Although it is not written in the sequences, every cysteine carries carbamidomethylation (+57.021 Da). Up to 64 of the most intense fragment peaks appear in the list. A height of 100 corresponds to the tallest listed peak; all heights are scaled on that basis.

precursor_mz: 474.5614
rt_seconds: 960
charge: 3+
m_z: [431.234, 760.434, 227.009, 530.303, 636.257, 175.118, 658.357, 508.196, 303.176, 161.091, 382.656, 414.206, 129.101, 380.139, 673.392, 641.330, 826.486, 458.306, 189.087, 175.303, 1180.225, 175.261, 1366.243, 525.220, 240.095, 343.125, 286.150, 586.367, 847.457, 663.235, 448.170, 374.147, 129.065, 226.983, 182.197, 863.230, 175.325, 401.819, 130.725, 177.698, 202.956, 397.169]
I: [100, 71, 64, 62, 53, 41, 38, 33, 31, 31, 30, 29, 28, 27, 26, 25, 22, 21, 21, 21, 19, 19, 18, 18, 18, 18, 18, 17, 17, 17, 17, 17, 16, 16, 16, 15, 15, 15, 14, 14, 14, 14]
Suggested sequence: [Gln->pyro-Glu]-QMHQQQQVQQR [confident, 99%]
Molecular formula: C57H92N22O19S | Cleavages seen: 8 of 10 | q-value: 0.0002 | Protein match: Nuclear receptor coactivator 2 (NCOA2, Q15596) | Position in protein: 1251-1261 | Order taken from the database: Q1-H3
Assigned peaks:
y3 431.234
y4 530.303
b5 636.257
y1 175.118
y5 658.357
b4 508.196
y2 303.176
b6^2 382.656
y3-17 414.206
b3 380.139
y5-17 641.330
internal-MHQQ 525.220
y2-17 286.150
b6-17^2 374.147

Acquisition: Taxonomy: Homo sapiens. Conditions of this sample: treatment: bait: KAT6A-TIF2 fusion. Proteins were proteolysed with trypsin. Spectra were recorded on Orbitrap Exploris 480 using HCD fragmentation.